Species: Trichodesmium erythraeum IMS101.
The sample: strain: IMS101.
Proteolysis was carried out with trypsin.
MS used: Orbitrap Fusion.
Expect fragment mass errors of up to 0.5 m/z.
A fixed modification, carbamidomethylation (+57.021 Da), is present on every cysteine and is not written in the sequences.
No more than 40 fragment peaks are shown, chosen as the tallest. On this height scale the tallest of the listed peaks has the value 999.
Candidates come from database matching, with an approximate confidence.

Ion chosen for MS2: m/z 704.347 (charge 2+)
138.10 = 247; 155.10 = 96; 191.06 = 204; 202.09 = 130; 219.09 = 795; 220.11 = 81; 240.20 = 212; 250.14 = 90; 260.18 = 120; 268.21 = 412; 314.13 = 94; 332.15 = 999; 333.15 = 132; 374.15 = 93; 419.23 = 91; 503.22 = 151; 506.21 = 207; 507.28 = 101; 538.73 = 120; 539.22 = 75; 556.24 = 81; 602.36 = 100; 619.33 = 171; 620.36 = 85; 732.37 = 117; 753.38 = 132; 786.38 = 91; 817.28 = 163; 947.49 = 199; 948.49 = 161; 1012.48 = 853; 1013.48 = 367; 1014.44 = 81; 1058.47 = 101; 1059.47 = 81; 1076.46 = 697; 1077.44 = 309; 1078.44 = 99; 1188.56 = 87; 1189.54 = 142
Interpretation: M(+15.99)AIPEM(+15.99)TVQDLK (confidence 0.90)
Share of listed intensity explained: 45% | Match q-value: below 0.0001 | From protein: UBA/THIF-type NAD/FAD binding fold (Tery_1108, Q116V2)
Peaks accounted for: 191.06 = a2; 219.09 = b2; 260.18 = y2; 314.13 = b3-H2O; 332.15 = b3; 503.22 = y4; 538.73 = y9++; 602.36 = y5; 1058.47 = y9-H2O; 1076.46 = y9; 1077.44 = y9 13C; 1189.54 = y10